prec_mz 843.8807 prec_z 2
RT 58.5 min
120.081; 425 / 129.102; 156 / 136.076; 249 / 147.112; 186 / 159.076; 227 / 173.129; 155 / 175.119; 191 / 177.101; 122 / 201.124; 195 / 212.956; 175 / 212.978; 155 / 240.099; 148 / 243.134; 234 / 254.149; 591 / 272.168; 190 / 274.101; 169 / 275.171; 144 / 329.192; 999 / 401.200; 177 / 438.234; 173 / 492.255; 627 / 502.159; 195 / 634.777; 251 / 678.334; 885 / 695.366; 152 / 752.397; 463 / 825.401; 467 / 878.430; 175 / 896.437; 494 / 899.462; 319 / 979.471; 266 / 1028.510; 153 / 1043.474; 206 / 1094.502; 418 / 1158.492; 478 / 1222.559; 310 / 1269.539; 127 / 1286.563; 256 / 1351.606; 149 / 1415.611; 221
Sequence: ASLEQDM(+15.99)AFWYGPR - 0.99
Chemical formula: C76H107N19O23S
Error: -2.3 ppm
Bond coverage: 11 of 13
Protein: Heme oxygenase 1 (HMOX1, Q5E9F2)
Species: Bos taurus
Observed mass: 1685.747 Da
Labelled peaks:
ion	m/z
immonium F	120.08
immonium Y	136.08
b2	159.08
int SL-CO	173.13
y1	175.12
int SL	201.12
int LE	243.13
b3-H2O	254.15
y2	272.17
y3	329.19
b4	401.20
y4	492.26
y10-H2O²⁺	634.78
y5	678.33
y6	825.40
y7	896.44
y8-CH4SO	979.47
y8	1043.47
y9-CH4SO	1094.50
y9	1158.49
y10-CH4SO	1222.56
y10-NH3	1269.54
y10	1286.56
y11-CH4SO	1351.61

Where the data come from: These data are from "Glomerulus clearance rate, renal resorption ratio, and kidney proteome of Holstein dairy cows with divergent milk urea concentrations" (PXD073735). The sample derives from Bos taurus. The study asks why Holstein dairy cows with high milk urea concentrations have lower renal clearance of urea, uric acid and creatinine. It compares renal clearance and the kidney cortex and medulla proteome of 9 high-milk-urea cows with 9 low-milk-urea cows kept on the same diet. Sample conditions: strain: German Holstein; material: kidney cortex and medulla; medium: total mixed ration, 15% crude protein. Enzymatic digestion was performed using trypsin. These spectra were measured on Q Exactive HF.